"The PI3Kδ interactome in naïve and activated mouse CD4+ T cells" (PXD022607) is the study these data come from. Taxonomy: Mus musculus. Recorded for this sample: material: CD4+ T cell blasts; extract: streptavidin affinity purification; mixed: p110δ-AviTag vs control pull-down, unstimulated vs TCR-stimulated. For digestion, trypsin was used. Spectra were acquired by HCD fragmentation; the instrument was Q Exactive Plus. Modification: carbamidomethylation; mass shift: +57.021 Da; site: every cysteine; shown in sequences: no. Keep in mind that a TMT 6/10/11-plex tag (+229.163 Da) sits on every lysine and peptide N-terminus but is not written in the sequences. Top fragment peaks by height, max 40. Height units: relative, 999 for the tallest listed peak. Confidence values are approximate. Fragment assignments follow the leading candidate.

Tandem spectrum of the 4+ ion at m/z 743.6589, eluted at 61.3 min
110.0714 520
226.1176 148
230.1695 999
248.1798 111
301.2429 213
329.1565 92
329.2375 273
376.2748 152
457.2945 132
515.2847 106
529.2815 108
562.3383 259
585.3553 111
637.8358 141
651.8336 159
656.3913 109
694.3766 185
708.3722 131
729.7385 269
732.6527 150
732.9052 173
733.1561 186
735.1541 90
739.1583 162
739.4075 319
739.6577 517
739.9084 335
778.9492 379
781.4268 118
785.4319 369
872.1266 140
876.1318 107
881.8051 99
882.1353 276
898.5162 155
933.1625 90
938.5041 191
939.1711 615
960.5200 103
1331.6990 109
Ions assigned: no ion series assigned
Proposed sequence: no reliable match
Neutral mass: 2970.606 Da